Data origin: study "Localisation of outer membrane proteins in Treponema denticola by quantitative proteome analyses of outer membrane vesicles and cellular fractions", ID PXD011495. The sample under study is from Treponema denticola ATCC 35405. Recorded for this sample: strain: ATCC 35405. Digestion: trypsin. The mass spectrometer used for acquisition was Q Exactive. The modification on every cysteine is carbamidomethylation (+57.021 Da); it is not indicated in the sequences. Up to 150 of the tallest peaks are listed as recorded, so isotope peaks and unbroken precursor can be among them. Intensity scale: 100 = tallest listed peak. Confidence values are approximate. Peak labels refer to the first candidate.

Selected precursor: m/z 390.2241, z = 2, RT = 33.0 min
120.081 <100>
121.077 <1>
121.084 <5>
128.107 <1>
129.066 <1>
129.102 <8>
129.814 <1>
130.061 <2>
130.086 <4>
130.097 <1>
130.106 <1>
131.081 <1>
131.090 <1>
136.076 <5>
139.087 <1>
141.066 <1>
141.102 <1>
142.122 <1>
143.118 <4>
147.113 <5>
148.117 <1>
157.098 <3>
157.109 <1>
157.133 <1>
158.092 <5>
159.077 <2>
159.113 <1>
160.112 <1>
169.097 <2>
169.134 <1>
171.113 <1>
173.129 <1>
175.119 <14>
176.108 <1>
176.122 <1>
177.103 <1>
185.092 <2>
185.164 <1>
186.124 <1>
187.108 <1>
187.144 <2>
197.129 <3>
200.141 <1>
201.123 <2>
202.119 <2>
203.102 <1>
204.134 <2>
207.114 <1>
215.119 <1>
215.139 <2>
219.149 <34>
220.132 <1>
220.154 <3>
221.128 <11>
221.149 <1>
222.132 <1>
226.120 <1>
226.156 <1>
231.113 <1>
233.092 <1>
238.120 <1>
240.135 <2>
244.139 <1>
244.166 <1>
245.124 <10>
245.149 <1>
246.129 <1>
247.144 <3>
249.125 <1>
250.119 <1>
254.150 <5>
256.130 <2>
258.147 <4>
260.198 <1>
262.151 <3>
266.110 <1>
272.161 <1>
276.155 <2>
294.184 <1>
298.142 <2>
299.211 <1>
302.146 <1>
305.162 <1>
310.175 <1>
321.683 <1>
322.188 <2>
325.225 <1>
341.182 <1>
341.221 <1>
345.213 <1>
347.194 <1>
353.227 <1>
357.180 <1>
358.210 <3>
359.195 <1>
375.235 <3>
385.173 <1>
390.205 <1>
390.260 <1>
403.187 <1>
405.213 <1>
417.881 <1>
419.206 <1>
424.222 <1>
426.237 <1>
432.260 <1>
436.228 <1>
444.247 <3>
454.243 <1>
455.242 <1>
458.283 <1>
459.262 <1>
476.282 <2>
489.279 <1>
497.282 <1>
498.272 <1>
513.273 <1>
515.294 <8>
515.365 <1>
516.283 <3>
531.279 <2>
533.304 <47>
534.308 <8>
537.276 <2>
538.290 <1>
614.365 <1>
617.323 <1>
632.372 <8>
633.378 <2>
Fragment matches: 175.119 (y1) | 262.151 (y2) | 375.235 (y3) | 476.282 (y4) | 533.304 (y5) | 632.372 (y6) | 247.144 (b2) | 405.213 (b4) | 157.109 (y1-H2O) | 158.092 (y1-NH3) | 244.139 (y2-H2O) | 245.124 (y2-NH3) | 358.210 (y3-NH3) | 515.294 (y5-H2O) | 516.283 (y5-NH3) | 614.365 (y6-H2O) | 219.149 (a2) | 129.102 (int VG-CO) | 131.081 (int GT-CO) | 141.066 (int GT-H2O) | 157.098 (int VG) | 159.077 (int GT) | 173.129 (int IS-CO) | 187.144 (int TI-CO) | 197.129 (int TI-H2O) | 201.123 (int IS) | 215.139 (int TI) | 240.135 (int VGT-H2O) | 254.150 (int GTI-H2O) | 258.147 (int VGT) | 272.161 (int GTI) | 359.195 (int GTIS) | 120.081 (imm. F) | 121.084 (imm. F M+1) | 176.122 (y1 M+1) | 220.154 (a2 M+1) | 246.129 (y2-NH3 M+1) | 534.308 (y5 M+1) | 633.378 (y6 M+1)
Ranking:
1. FVGTISR - secure
Modifications: none | Chemical formula: C35H58N10O10 | Calculated monoisotopic mass: 778.4337 Da | Mass error: -0.1 ppm | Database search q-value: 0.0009 | Taxon: Treponema denticola | Order not shown by the fragments: none